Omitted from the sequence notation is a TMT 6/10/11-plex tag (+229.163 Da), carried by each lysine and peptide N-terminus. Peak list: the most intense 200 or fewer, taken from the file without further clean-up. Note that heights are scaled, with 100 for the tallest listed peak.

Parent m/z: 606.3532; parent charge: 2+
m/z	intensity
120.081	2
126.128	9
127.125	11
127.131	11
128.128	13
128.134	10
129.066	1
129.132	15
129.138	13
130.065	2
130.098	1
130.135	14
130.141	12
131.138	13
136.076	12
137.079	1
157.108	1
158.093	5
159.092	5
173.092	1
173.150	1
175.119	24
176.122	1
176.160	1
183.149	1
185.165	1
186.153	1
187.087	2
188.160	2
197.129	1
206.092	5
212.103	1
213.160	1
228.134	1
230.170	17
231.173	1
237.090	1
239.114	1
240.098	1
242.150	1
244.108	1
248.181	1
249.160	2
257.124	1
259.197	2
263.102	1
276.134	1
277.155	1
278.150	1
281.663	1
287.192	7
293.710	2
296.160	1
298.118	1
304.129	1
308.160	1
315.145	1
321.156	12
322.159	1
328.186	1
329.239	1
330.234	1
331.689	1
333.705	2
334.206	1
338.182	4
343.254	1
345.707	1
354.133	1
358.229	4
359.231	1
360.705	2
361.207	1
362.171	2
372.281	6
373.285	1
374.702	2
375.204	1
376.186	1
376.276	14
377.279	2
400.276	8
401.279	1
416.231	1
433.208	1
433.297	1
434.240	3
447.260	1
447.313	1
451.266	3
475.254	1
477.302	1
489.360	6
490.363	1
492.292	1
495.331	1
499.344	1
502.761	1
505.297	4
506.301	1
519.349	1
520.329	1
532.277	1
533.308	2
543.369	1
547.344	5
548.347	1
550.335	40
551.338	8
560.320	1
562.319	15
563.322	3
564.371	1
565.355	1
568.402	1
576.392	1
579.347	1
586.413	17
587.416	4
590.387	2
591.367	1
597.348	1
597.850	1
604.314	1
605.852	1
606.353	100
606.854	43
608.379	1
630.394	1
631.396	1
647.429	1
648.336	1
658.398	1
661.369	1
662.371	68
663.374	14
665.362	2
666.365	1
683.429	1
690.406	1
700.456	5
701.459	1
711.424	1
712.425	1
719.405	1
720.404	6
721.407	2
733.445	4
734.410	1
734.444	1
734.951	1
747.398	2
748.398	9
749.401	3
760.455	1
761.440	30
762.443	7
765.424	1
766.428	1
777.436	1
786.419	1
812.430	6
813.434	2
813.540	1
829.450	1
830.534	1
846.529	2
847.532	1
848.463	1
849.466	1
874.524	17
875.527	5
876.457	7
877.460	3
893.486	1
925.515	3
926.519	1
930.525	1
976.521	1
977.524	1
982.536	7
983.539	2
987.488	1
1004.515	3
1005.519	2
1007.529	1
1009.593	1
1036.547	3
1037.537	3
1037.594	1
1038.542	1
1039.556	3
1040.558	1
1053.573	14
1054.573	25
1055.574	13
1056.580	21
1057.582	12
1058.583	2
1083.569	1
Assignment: GIFDVLYR (prob. 99%)
Error: +0.5 ppm | Explained intensity: 66% | Backbone bonds with an ion: 7 of 7 | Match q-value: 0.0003 | From protein: LD42035p (Dmel\CG5126, Q9VPY7) | Order not shown by the fragments: none
What each peak is: 120.081 -> F immonium | 126.128 -> reporter ion | 127.125 -> reporter ion | 127.131 -> reporter ion | 128.128 -> reporter ion | 128.134 -> reporter ion | 129.132 -> reporter ion | 129.138 -> reporter ion | 130.135 -> reporter ion | 130.141 -> reporter ion | 131.138 -> reporter ion | 136.076 -> Y immonium | 137.079 -> Y immonium isotope | 157.108 -> y1-H2O | 158.093 -> y1-NH3 | 175.119 -> y1 | 176.122 -> y1 isotope | 185.165 -> internal VL-CO | 213.160 -> internal VL | 230.170 -> tag ion | 231.173 -> tag ion isotope | 249.160 -> internal LY-CO | 259.197 -> a1 | 263.102 -> internal FD | 277.155 -> internal LY | 287.192 -> b1 | 321.156 -> y2-NH3 | 322.159 -> y2-NH3 isotope | 328.186 -> internal DVL | 338.182 -> y2 | 362.171 -> internal FDV | 372.281 -> a2 | 373.285 -> a2 isotope | 376.186 -> internal IFD | 400.276 -> b2 | 401.279 -> b2 isotope | 434.240 -> y3-NH3 | 451.266 -> y3 | 475.254 -> internal IFDV | 519.349 -> a3 | 533.308 -> y4-NH3 | 547.344 -> b3 | 548.347 -> b3 isotope | 550.335 -> y4 | 551.338 -> y4 isotope | 597.348 -> parent-H2O^2+ | 597.850 -> parent-H2O^2+ isotope | 606.353 -> parent^2+ | 606.854 -> parent^2+ isotope | 648.336 -> y5-NH3 | 662.371 -> b4 | 663.374 -> b4 isotope | 665.362 -> y5 | 666.365 -> y5 isotope | 733.445 -> a5 | 734.444 -> a5 isotope | 761.440 -> b5 | 762.443 -> b5 isotope | 812.430 -> y6 | 813.434 -> y6 isotope | 846.529 -> a6 | 847.532 -> a6 isotope | 874.524 -> b6 | 875.527 -> b6 isotope | 925.515 -> y7 | 926.519 -> y7 isotope | 1009.593 -> a7 | 1037.594 -> b7

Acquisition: Source organism: Drosophila melanogaster. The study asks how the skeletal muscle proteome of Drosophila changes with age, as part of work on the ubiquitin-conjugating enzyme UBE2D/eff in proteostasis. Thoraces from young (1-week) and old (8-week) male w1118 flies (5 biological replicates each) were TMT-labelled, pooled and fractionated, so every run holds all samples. Experimental condition: run type: fraction series; strain: w1118; material: thorax (skeletal muscle), male; mixed conditions: age 1 week and 8 weeks; fraction: 13. Digestion of the proteins employed trypsin. Acquisition details: instrument Orbitrap Fusion, fragmentation HCD.